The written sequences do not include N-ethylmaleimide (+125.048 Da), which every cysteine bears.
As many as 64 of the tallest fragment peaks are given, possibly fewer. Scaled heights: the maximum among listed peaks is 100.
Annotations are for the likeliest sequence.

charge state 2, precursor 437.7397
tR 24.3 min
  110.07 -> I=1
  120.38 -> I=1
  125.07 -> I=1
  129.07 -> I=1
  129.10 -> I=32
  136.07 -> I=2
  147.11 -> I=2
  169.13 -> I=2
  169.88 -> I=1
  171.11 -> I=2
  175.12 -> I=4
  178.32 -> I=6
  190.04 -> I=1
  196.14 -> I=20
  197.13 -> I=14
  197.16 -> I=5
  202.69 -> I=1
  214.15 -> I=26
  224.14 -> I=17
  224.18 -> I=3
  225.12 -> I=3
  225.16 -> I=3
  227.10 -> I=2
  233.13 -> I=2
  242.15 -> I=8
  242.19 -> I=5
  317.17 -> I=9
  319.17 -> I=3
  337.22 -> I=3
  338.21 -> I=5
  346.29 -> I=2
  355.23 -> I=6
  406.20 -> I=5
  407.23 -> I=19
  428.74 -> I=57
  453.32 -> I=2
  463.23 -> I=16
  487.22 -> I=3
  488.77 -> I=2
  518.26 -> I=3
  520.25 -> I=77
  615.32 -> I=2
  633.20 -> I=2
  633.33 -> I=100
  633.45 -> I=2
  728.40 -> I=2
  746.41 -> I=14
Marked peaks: {"y1": 175.12, "y3": 319.17, "y4": 406.20, "y5": 463.23, "y6": 520.25, "y7": 633.33, "y7^2+": 317.17, "y8": 746.41, "b2": 242.15, "b3": 355.23, "y7-18": 615.32, "y8-18": 728.40, "b2-18": 224.14, "b2-17": 225.12, "b3-18": 337.22, "b3-17": 338.21, "a2": 214.15, "prec-18^2+": 428.74, "internal-LG": 171.11}
Proposed sequence: QLLGGSSGR
How sure: very high
Explained intensity: 72%; Cleavages seen: 7 of 8; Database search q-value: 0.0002; Precursor neutral mass: 873.465 Da

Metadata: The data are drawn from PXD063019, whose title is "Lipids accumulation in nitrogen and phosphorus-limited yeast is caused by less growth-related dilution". Species listed for the study: Yarrowia lipolytica and Rhodotorula toruloides. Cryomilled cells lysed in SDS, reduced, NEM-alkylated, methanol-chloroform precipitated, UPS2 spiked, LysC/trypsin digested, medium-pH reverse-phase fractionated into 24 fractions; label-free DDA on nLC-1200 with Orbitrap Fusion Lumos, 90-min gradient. Sample details: strain: IFO0880; material: cells; method: label-free data-dependent acquisition, Orbitrap Fusion Lumos. Protease for the digest: trypsin. The method of fragmentation was HCD.